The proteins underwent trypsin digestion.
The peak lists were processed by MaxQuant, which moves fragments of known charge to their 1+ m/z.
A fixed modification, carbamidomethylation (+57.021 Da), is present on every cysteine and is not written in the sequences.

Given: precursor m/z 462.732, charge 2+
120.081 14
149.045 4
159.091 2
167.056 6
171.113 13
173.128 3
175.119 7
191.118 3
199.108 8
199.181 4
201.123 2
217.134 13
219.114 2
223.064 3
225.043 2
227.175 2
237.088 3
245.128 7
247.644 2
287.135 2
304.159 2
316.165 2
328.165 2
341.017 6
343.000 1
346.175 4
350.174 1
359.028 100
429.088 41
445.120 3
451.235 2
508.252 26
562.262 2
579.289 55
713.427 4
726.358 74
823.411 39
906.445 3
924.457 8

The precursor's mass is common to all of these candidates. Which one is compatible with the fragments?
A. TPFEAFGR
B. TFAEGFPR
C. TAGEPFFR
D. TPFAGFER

It's D: TPFAGFER.

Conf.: 99%
Interpreted peaks:
726.36  y6
579.29  y5
823.41  y7
508.25  y4
120.08  F immonium
171.11  a2
217.13  internal PF-CO
199.11  b2
924.46  precursor
175.12  y1
245.13  internal PF
346.18  b3
191.12  internal FA-CO
316.17  internal PFA
562.26  y5-NH3
328.17  b3-H2O
287.14  y2-NH3
451.24  y3
219.11  internal FA
304.16  y2